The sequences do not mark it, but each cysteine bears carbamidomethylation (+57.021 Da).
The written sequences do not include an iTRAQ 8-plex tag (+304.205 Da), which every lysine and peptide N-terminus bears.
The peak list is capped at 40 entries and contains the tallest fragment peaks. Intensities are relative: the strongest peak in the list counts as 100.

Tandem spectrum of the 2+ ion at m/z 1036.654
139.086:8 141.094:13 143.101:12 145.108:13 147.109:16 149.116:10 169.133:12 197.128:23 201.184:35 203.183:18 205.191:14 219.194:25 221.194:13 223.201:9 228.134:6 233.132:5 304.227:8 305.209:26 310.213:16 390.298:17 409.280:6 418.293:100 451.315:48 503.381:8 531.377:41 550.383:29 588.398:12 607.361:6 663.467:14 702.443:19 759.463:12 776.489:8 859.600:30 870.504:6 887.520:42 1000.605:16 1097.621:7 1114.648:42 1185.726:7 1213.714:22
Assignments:
418.29: b1
451.32: y1
887.52: b6
1114.65: b8
531.38: b2
550.38: y2
305.21: tag ion
197.13: internal VP
1213.71: b9
702.44: b4
390.30: a1
310.21: internal PVI
1000.61: b7
663.47: y3
588.40: b3
169.13: internal VP-CO
759.46: b5
503.38: a2
1185.73: a9
1097.62: b8-NH3
409.28: internal VPVI
228.13: internal IN
Top hit: LLGNGQINVPVIVK 99%
Protein match: Large ribosomal subunit protein uL15/eL18 domain-containing protein (PTTT1_LOCUS5168, A0A8J9WZ82); Position in protein: 110-123

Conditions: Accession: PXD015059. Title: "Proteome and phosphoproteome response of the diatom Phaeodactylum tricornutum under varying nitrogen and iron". The sample derives from Phaeodactylum tricornutum. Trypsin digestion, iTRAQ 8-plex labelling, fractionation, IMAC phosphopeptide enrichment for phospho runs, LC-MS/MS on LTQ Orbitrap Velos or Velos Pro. Sample details: material: cells. Proteolysis: trypsin. The instrument in this experiment was LTQ Orbitrap Velos.